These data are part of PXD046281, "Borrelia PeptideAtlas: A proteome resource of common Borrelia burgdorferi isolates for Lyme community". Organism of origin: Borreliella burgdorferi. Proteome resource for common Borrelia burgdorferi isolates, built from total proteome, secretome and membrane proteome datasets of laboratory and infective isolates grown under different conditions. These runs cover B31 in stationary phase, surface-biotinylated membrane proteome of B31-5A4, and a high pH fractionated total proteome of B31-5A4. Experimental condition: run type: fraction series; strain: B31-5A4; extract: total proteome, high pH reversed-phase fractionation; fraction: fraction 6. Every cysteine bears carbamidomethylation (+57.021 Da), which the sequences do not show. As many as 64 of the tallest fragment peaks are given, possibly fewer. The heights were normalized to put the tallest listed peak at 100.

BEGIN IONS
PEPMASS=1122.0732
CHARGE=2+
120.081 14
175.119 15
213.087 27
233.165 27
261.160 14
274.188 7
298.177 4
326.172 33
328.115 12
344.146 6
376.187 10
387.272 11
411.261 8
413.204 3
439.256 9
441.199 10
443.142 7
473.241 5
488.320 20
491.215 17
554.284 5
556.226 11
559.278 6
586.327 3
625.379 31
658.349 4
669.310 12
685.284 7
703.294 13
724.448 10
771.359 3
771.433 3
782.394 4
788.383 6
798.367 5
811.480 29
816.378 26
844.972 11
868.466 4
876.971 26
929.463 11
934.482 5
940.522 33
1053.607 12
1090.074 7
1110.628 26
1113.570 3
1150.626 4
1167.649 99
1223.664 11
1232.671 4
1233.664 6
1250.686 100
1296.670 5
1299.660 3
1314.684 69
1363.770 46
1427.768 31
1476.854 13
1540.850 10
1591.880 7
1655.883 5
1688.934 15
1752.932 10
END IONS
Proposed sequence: FLDDPDLIM[+15.9949]GGIESVHTLVR (0.99)
Elemental formula: C99H159N25O32S
Calculated mass: 2242.1304 Da
Precursor error: +0.7 ppm
Intensity explained: 91%
Precursor neutral mass: 2242.132 Da
Assignments:
120.081: F immonium
175.119: y1
213.087: internal DP
233.165: a2
261.160: b2
274.188: y2
326.172: internal PDL
328.115: internal DDP
344.146: internal LDD
376.187: b3
387.272: y3
439.256: internal PDLI
441.199: internal LDDP
443.142: internal DDPD
488.320: y4
491.215: b4
625.379: y5
685.284: b6-H2O
703.294: b6
724.448: y6
788.383: a7
798.367: b7-H2O
811.480: y7
816.378: b7
844.972: y16-CH4SO^2
868.466: y16-NH3^2
876.971: y16^2
929.463: b8
934.482: y17^2
940.522: y8
1053.607: y9
1090.074: p-CH4SO^2
1110.628: y10
1113.570: p-NH3^2
1150.626: y11-NH3
1167.649: y11
1250.686: y12-CH4SO
1296.670: y12-H2O
1314.684: y12
1363.770: y13-CH4SO
1427.768: y13
1476.854: y14-CH4SO
1540.850: y14
1591.880: y15-CH4SO
1655.883: y15
1688.934: y16-CH4SO
1752.932: y16